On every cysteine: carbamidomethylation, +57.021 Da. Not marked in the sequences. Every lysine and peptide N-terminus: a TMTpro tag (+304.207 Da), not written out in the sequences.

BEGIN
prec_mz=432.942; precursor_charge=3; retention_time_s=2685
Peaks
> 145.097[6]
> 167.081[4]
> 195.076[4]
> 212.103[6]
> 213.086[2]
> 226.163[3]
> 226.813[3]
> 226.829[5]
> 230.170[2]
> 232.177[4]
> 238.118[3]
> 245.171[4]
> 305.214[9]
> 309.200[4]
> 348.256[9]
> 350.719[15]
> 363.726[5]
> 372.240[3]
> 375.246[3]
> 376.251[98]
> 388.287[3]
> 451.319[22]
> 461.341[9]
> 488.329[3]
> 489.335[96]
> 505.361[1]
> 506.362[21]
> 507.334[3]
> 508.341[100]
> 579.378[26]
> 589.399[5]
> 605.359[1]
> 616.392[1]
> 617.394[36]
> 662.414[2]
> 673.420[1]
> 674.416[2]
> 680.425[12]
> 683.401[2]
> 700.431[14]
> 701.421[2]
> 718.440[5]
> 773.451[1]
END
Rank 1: ALQTAGK [99%]
Modifications: only the fixed ones | Molecular formula: C45[13C]14H103N11[15N]4O16 | Theoretical neutral mass: 1295.8058 Da | Share of listed intensity explained: 80% | Bonds covered: 6 of 6 | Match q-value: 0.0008 | Stretches of unproven order: none
Peaks accounted for:
508.341 → y2
376.251 → b1
489.335 → b2
617.394 → b3
579.378 → y3
451.319 → y1
700.431 → b4-H2O
680.425 → y4
305.214 → cleaved tag
461.341 → a2
348.256 → a1
718.440 → b4
589.399 → a3
226.163 → y1 2+
701.421 → b4-NH3
662.414 → y4-H2O

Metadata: Protease: trypsin. The peptides were measured on Orbitrap Fusion Lumos.